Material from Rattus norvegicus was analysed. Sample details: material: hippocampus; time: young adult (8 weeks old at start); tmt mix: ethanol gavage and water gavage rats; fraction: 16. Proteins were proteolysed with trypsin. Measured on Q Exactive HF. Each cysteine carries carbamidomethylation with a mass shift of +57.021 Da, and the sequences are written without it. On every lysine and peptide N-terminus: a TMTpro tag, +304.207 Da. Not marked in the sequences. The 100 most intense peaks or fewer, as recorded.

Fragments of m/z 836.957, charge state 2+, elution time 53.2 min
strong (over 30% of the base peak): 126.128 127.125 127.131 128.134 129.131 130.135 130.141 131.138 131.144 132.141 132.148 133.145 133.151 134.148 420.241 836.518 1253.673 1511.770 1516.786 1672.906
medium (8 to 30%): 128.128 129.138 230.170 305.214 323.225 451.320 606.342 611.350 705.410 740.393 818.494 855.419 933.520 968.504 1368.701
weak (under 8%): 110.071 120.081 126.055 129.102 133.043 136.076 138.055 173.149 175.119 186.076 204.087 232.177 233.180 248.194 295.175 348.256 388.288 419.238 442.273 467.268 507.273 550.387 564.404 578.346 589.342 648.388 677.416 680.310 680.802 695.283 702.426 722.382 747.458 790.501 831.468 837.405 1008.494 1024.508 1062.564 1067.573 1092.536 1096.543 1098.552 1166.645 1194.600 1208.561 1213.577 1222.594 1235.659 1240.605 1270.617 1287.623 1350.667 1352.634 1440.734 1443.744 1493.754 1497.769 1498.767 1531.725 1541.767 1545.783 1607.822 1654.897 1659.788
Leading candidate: DSVEENMLK
Reliability: 0.70
Precursor neutral mass: 1671.899 Da
Interpreted peaks:
- reporter, 126.128
- reporter, 127.125
- reporter, 127.131
- reporter, 128.128
- reporter, 128.134
- reporter, 129.131
- reporter, 129.138
- reporter, 130.135
- reporter, 130.141
- reporter, 131.138
- reporter, 131.144
- reporter, 132.141
- reporter, 132.148
- reporter, 133.145
- reporter, 133.151
- reporter, 134.148
- whole tag, 305.214
- b1, 420.241
- y1, 451.320
- b2, 507.273
- y2, 564.404
- a3, 578.346
- b3, 606.342
- y6, 1067.573
- y7, 1166.645
- a8, 1194.600
- b8, 1222.594
- y8-H2O, 1235.659
- y8, 1253.673
- precursor, 1672.906